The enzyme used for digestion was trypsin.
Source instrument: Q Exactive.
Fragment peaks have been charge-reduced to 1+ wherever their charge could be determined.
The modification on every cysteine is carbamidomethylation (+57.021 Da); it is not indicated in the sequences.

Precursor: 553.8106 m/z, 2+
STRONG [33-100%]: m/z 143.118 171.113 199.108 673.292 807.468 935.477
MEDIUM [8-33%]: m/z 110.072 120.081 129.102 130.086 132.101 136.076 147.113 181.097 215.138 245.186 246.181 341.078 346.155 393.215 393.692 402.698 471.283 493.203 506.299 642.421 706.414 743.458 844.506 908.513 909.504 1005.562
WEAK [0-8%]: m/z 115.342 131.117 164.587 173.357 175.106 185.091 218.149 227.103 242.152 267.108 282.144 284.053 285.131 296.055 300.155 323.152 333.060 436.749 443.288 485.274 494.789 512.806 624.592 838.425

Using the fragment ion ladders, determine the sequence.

Precursor m/z 553.8106 at 2+ works out to 1105.607 Da neutral mass.

y ions read from the C-terminal end; the starting point is water plus a proton (19.018):
y1 147.113: +128.095 = K
y2 246.181: +99.068 = V
y3 393.215: +147.034 = M(+15.99)
y4 506.299: +113.084 = L/I
y6 706.414: +200.115 = possibly L/I + S, or T + V
y7 807.468: +101.054 = T
y8 908.513: +101.045 = T
y9 1005.562: +97.049 = P
Whole peptide (MH+) minus the last y ion: 101.05 = T

In the b series, reading runs from the N-terminus and begins at a proton (1.007):
b2 199.108: +198.101 = possibly P + T
b3 300.155: +101.047 = T

What the steps support is TPTT{200.115}LM[+15.9949]VK; they leave the rest open. Read L as L or I.

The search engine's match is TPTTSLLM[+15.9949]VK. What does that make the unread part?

200.115: SL, 200.116 by calculation
Its calculated mass is 1105.605 Da, and the precursor gives 1105.607.

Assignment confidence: 99%
Identified fragments:
- y1-18, 129.10
- y1-17, 130.09
- y1, 147.11
- a2, 171.11
- b2-18, 181.10
- b2, 199.11
- y2, 246.18
- b3-18, 282.14
- b3, 300.16
- y3, 393.22
- y4, 506.30
- y6-64, 642.42
- y6, 706.41
- y7, 807.47
- y8, 908.51
- y9, 1005.56